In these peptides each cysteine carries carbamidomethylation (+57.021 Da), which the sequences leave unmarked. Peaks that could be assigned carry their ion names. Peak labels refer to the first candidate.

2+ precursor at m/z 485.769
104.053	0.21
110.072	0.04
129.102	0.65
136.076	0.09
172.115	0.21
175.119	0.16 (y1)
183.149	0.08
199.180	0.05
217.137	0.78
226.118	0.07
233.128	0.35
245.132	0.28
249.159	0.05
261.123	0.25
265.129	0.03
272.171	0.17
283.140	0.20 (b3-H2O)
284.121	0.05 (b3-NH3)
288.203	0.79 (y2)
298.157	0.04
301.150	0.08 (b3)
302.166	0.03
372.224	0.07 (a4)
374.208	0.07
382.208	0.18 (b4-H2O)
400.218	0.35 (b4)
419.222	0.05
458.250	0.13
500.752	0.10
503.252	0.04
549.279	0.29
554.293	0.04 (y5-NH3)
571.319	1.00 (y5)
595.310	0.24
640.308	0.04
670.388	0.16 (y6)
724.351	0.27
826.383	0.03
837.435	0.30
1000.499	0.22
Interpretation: GDKVPADIR [tentative, 50%] or GDKVPADLR [tentative, 50%]
Leucine and isoleucine cannot be told apart here.
Precursor neutral mass: 969.523 Da

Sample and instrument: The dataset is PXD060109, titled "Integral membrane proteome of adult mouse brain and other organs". The sample is from Mus musculus. Sample details: genotype: wild type; material: skeletal muscle; extract: integral membrane fraction (carbonate-extracted); time: adult. Peptides were generated by digestion with trypsin.